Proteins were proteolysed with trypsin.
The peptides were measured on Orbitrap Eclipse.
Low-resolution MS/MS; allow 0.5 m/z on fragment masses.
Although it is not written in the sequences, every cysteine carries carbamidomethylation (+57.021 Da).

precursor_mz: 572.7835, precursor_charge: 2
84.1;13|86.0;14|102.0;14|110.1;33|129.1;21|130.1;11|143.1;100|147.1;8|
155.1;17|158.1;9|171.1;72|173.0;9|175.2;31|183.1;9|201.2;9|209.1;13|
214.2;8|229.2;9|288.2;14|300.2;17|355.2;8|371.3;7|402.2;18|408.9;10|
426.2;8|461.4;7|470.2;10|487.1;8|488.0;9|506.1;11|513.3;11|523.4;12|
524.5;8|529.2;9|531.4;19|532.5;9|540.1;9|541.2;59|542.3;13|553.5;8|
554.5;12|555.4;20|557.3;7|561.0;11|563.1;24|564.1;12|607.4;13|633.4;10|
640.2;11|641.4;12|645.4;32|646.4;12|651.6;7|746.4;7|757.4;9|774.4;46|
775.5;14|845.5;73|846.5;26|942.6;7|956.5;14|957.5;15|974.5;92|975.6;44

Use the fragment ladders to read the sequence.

Precursor m/z 572.7835 at 2+ works out to 1143.552 Da neutral mass.

In the y series, reading runs from the C-terminus and begins at water plus a proton (19.018):
y1 175.2: +156.2 = R
y2 288.2: +113.0 = L/I
y3 402.2: +114.0 = N
y4 531.4: +129.2 = E
y5 645.4: +114.0 = N
y6 774.4: +129.0 = E
y7 845.5: +71.1 = A
y8 974.5: +129.0 = E
End of the y ladder to MH+: 170.1 = a mass that would fit A + V, or G + L/I

We read the b series from the N-terminus, starting from a proton (1.007):
b2 171.1: +170.1 = a mass that would fit A + V, or G + L/I
b3 300.2: +129.1 = E
b4 371.3: +71.1 = A

That gives [170.1 Da]EAENENLR; these steps do not settle the rest. Read L as L or I.

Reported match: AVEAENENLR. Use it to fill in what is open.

170.1: AV, 170.106 by calculation
The whole peptide comes to 1143.552 Da, against 1143.552 measured.

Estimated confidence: 0.99
Ion assignments: y1 (175.2), y2 (288.2), y3 (402.2), y4 (531.4), y5 (645.4), y6 (774.4), y7 (845.5), y8 (974.5), y8²⁺ (488.0), b2 (171.1), b3 (300.2), b4 (371.3), y6-NH3 (757.4), y8-H2O (956.5), y8-NH3 (957.5), a2 (143.1), a9 (942.6), y5 13C (646.4), y6 13C (775.5), y7 13C (846.5), y8 13C (975.6)